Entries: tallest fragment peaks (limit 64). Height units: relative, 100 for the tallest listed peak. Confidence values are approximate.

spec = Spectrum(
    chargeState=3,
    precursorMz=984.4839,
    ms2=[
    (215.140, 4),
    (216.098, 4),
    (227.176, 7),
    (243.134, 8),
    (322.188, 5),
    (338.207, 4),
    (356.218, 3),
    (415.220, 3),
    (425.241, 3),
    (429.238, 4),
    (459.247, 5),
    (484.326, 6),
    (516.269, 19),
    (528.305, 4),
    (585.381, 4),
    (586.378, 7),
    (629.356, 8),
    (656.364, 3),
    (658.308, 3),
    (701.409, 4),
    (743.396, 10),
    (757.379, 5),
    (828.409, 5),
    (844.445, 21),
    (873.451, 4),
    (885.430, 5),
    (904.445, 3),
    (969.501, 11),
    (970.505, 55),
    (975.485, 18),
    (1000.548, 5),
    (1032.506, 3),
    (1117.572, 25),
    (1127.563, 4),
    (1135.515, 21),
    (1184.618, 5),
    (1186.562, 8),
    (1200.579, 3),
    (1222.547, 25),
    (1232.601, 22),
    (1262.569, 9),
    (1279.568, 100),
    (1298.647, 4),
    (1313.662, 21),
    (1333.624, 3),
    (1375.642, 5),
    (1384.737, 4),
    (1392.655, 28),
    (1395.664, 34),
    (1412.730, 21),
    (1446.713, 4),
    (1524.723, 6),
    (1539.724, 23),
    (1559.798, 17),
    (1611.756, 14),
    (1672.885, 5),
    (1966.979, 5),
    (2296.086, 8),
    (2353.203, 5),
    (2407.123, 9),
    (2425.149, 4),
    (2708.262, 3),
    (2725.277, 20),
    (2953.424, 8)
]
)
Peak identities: {"y11": 1279.568, "y12": 1392.655, "y10": 1222.547, "y13": 1539.724, "y9": 1135.515, "b13": 1412.730, "y7": 844.445, "b12": 1313.662, "y24": 2725.277, "y4": 516.269, "y8": 975.485, "b14": 1559.798, "y6": 743.396, "y21-NH3": 2407.123, "y20": 2296.086, "y5": 629.356, "b2": 227.176, "b15": 1672.885, "y2": 322.188, "b11": 1184.618, "b8": 828.409, "y3": 459.247, "b4": 429.238, "a13": 1384.737, "b5": 528.305, "internal TN": 216.098, "internal LSDV": 415.220, "b6": 656.364, "y24-NH3": 2708.262}
Match: LLSDVQGDKIDEVFIGSC[+57.0215]MTNIGHFR
Chance of being right: 99%
Monoisotopic mass: 2950.4317 Da
Share of listed intensity explained: 59%
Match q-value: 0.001
Neutral mass: 2950.430 Da
Residues whose order the peaks leave open: S3-D4, G7-D8, K9-D11, F25-R26

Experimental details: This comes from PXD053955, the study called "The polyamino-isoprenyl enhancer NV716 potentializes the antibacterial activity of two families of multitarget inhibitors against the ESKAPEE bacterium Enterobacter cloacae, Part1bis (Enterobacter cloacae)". Material from Enterobacter cloacae was analysed. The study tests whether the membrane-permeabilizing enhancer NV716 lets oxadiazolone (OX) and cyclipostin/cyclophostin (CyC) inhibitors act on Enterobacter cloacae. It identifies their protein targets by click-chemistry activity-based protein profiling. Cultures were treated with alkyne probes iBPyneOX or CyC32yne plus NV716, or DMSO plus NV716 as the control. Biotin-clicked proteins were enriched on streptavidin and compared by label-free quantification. The sample: strain: ATCC 23355; material: cell lysate; extract: streptavidin enrichment of click-labelled proteins. Protein cleavage by trypsin. Spectra from Q Exactive Plus. Fragment peaks have been charge-reduced to 1+ wherever their charge could be determined.